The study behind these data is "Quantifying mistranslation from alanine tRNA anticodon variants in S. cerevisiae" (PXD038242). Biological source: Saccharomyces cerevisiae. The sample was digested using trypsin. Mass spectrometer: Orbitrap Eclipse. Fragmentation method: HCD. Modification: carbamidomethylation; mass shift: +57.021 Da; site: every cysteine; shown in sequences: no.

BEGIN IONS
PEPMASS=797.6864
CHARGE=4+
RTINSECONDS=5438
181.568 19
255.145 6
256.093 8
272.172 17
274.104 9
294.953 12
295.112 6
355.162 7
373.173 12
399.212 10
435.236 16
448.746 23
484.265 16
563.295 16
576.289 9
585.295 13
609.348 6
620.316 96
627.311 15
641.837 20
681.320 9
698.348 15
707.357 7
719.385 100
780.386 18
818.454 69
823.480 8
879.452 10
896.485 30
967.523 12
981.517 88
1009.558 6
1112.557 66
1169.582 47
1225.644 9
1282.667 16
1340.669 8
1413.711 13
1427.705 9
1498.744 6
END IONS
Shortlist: no peptide assigned
Neutral mass: 3186.716 Da